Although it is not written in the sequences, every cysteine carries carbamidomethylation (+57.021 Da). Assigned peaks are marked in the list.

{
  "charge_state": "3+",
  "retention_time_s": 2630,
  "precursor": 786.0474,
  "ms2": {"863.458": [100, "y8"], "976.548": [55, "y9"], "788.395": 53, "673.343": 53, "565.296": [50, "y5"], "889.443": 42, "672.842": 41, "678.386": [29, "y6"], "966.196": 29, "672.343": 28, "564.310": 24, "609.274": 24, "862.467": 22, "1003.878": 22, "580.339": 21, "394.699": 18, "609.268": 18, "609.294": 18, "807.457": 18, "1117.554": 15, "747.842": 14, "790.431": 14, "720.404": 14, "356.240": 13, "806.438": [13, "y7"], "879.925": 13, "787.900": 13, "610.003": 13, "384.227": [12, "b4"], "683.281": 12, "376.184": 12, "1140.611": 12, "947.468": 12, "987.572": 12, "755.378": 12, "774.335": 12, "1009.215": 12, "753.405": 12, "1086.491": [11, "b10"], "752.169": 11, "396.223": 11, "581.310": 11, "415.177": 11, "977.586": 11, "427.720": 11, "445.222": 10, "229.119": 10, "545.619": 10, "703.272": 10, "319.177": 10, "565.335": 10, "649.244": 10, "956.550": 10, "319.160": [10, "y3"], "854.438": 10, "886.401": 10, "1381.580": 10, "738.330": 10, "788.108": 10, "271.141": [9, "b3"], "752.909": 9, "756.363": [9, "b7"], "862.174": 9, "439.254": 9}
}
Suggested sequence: NVGIWDAESNMYLGQIFVN(+0.98)GK
How sure: 90%
Other contenders: none
Modified residues: deamidation on N19 | Elemental formula: C106H158N26O33S | Matched intensity: 26% | Backbone bonds with an ion: 10 of 20 | Order not fixed by the main ion series: N1-G3, W5-A7, E8-N10, M11-Y12, F17-V18, N19-K21

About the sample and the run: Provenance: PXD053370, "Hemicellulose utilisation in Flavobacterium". Material from Flavobacterium sp. F52 was analysed. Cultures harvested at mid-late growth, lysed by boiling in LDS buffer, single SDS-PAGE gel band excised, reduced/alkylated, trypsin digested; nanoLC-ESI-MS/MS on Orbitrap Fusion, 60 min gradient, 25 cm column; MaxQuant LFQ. For digestion, trypsin was used. Acquired on Orbitrap Fusion.